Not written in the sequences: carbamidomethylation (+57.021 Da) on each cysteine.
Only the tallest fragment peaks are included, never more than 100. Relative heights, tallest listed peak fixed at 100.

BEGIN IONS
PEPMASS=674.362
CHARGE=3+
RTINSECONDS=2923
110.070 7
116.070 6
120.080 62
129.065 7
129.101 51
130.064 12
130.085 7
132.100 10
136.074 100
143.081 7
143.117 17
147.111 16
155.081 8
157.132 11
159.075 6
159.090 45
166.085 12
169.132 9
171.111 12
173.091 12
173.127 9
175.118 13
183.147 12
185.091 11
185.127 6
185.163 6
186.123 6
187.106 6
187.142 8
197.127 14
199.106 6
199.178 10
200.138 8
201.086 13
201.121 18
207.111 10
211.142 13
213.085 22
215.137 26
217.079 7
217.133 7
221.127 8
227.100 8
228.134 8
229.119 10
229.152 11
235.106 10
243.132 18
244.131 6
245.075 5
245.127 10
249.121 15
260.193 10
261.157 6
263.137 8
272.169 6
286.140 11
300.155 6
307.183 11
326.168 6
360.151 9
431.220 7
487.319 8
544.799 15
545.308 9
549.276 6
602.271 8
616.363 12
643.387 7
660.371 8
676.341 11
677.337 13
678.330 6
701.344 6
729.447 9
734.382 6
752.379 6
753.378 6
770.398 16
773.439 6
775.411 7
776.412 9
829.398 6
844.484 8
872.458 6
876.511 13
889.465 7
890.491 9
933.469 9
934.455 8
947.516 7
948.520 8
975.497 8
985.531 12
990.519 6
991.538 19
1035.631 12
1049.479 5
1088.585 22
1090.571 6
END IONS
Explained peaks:
mz,ion
147.111,y1 +K
260.193,y2 +L
487.319,y4 +VQ
616.363,y5 +E
729.447,y6 +L
876.511,y7 +F
991.538,y8 +D
1088.585,y9 +P
544.799,y9++
431.220,b4
770.398,b7 +PLE
933.469,b8 +Y
129.101,y1-H2O
130.085,y1-NH3
300.155,b3-NH3
207.111,b4-H2O++
752.379,b7-H2O
753.378,b7-NH3
360.151,internal PDF
701.344,internal PDFLEV
120.080,immonium F
136.074,immonium Y
Candidate: STKNPLEYPDFLEVQLK
Posterior probability: 0.99
PTMs: none; Molecular formula: C93H145N21O29; Calculated monoisotopic mass: 2020.0517 Da; Intensity explained: 36%; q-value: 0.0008

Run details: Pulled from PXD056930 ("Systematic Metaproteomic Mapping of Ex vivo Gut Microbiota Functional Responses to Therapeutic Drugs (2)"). Recorded for this sample: organism: human gut metagenome; material: feces (ex vivo cultured gut microbiota). The digestion used trypsin. Precursors were fragmented using HCD; instrument: Orbitrap Exploris 480.